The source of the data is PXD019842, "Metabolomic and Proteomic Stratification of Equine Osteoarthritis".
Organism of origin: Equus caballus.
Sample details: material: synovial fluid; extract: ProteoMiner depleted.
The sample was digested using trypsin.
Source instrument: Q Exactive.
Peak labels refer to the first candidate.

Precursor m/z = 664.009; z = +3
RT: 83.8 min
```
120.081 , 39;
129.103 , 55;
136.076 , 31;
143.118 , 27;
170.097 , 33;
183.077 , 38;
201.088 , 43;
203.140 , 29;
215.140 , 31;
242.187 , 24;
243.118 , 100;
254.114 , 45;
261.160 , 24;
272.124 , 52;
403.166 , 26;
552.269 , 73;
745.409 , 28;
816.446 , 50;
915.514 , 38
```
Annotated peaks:
745.409	y6
816.446	y7
915.514	y8
201.088	b2
272.124	b3
403.166	b4
129.103	y1-H2O
183.077	b2-H2O
254.114	b3-H2O
215.140	int LT
Candidate: [Acetyl]-ASAMELTSEIVAQEELVK 90%
Modified residues: acetylation on the N-terminus; Molecular formula: C85H144N20O32S; Calculated monoisotopic mass: 1988.9976 Da; Cleavages seen: 6 of 17; Source protein: Tryptophan--tRNA ligase, cytoplasmic (WARS1, A0A9L0R368); Protein's organism: Equus caballus